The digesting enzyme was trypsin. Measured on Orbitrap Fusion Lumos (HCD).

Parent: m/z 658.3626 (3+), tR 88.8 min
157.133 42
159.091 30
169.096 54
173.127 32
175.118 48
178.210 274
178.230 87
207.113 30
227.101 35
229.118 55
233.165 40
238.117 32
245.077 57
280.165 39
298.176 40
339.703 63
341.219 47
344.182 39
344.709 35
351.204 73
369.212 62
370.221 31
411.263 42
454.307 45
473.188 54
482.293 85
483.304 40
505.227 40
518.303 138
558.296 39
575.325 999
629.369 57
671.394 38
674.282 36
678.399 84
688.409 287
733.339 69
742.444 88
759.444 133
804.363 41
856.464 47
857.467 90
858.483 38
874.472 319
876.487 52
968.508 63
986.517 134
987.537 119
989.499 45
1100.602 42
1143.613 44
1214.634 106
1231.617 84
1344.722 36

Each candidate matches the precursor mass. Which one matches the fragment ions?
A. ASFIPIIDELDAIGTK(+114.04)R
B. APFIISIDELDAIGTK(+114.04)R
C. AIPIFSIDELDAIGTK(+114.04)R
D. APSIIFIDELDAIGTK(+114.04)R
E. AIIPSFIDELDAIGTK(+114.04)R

Which one? D, APSIIFIDELDAIGTK(+114.04)R. Matched b and y fragment ions: 14 for A, 15 for B, 14 for C, 17 for D and 15 for E.

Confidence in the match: 99%
Peaks accounted for:
* 575.325 = y4
* 874.472 = y7
* 688.409 = y5
* 518.303 = y3
* 986.517 = b9
* 759.444 = y6
* 1214.634 = b11
* 857.467 = b8
* 742.444 = b7
* 482.293 = b5
* 1231.617 = y10
* 351.204 = b4-H2O
* 968.508 = b9-H2O
* 369.212 = b4
* 629.369 = b6
* 245.077 = int DE
* 229.118 = int ID
* 169.096 = b2
* 473.188 = int DELD
* 175.118 = y1
* 341.219 = a4
* 856.464 = y7-H2O
* 298.176 = int PSI
* 505.227 = int FIDE
* 558.296 = y4-NH3
* 280.165 = int PSI-H2O
* 671.394 = y5-NH3
* 1344.722 = y11
* 344.709 = y5(2+)
* 238.117 = b3-H2O